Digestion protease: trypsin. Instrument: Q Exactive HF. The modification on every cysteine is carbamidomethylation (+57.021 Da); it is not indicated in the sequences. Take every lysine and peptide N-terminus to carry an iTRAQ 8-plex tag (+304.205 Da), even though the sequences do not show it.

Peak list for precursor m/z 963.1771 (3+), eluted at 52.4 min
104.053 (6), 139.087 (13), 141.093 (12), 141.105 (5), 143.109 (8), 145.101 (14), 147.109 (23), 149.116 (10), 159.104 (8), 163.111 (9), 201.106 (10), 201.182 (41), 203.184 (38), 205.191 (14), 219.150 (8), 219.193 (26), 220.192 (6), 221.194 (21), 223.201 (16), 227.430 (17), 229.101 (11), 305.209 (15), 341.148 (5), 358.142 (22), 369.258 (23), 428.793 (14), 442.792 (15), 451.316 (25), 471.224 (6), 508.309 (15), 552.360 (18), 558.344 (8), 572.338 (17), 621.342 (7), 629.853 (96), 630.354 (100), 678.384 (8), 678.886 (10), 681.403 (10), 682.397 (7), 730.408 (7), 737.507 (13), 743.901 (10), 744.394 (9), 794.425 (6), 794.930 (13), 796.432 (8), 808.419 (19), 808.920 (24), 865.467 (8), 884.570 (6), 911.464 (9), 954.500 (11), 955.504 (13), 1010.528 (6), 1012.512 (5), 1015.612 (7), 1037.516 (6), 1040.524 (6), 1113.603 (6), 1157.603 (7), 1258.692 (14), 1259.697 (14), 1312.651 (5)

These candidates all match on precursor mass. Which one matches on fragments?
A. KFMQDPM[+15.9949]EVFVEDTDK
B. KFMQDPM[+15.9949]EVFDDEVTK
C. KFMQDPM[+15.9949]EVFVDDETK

C

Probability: 0.90
Peak labels: imm(M) 104.053, whole tag 305.209, b1^2 369.258, b2^2 442.792, y1 451.316, b3^2 508.309, y2 552.360, b4^2 572.338, b5-NH3^2 621.342, b5^2 629.853, b5^2 M+1 630.354, b6^2 678.384, b6^2 M+1 678.886, y3 681.403, b1 737.507, y4 796.432, b2 884.570, y5 911.464, y6 1010.528, b3 1015.612, b12-H2O^2 1037.516, y7 1157.603, b5 1258.692, b5 M+1 1259.697